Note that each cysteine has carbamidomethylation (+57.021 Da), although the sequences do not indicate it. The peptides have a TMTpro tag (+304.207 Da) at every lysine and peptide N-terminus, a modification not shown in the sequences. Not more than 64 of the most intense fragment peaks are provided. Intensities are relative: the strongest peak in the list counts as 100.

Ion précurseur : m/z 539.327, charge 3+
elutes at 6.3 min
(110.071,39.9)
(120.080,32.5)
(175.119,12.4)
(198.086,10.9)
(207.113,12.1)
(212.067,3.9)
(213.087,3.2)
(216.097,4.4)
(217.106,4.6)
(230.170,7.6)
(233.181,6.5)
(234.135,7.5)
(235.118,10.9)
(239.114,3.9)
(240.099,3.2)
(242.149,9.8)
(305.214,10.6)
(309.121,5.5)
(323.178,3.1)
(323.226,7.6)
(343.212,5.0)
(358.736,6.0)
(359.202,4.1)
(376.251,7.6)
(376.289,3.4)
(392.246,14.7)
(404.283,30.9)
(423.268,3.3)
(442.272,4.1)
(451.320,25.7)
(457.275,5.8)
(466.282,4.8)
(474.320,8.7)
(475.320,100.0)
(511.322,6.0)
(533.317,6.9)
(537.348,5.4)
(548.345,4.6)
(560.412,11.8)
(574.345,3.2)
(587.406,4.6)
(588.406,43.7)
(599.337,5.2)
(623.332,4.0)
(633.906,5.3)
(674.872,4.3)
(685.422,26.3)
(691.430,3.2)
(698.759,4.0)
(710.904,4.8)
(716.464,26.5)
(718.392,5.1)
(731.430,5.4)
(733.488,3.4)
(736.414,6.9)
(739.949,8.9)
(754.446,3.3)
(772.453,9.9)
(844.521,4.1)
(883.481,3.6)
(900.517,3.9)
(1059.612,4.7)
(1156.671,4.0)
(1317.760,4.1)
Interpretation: VALQQSFSK
Confidence: firm, 99%
Modifications: only the fixed ones; Matched intensity: 55%; Protein match: Disco-interacting protein 2 homolog B (DIP2B, Q9P265); Residues: 1292-1300; Species: Homo sapiens; Order not shown by the fragments: F7-S8
Interpreted peaks: 451.320 (y1+); 685.422 (y3+); 343.212 (y3++); 772.453 (y4+); 900.517 (y5+); 404.283 (b1+); 475.320 (b2+); 588.406 (b3+); 716.464 (b4+); 844.521 (b5+); 754.446 (y4-H2O+); 883.481 (y5-NH3+); 376.289 (a1+); 560.412 (a3+); 198.086 (internal QS-H2O); 216.097 (internal QS); 242.149 (internal LQ); 120.080 (Imm-F); 305.214 (tag ion)

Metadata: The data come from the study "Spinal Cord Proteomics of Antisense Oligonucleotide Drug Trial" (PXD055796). Taxonomy: Homo sapiens. Proteins were proteolysed with trypsin. The peptide ions were fragmented by HCD; the mass spectrometer was Orbitrap Astral.